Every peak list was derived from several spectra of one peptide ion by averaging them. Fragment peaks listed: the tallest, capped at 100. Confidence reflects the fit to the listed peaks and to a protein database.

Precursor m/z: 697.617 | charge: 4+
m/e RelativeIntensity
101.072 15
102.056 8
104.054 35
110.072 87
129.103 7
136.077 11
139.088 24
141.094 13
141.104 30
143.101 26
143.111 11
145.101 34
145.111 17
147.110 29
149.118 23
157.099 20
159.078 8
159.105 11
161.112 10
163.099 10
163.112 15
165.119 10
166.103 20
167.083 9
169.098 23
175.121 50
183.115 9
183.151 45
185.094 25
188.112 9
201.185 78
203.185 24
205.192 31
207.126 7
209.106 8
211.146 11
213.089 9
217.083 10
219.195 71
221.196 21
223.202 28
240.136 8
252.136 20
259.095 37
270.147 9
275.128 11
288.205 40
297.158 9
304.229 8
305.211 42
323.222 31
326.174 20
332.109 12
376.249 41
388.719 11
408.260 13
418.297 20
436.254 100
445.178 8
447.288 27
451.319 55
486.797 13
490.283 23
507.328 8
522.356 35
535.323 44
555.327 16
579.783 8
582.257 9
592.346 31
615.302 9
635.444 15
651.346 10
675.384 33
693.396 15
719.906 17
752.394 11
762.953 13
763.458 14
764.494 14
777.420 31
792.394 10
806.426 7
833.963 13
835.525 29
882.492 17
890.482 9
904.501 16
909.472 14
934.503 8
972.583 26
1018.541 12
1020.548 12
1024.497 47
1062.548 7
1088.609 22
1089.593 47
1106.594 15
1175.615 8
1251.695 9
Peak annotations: 102.06 immonium E, 104.05 immonium M, 110.07 immonium H, 305.21 cleaved tag, 326.17 int(DPI), 332.11 int(TDD), 408.26 a1, 436.25 b1, 451.32 y1, 486.80 y6^2, 507.33 a2, 522.36 y2, 535.32 b2, 555.33 y7^2, 592.35 b3, 635.44 y3, 675.38 b4-18, 693.40 b4, 719.91 y10^2, 764.49 y4, 777.42 y11^2, 833.96 y12^2, 835.53 y5, 882.49 y13^2, 909.47 b6, 972.58 y6, 1024.50 b7
Putative peptide: (+304.21)-MVGTTDDPIDSLEHHAEIAK(+304.21)
Confidence: 0.99
PTMs: an iTRAQ 8-plex tag on the N-terminus and an iTRAQ 8-plex tag on K20; Matched intensity: 37%; Taxon: Escherichia coli

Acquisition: The biological source of the sample is Escherichia coli. MS/MS fragmentation: HCD.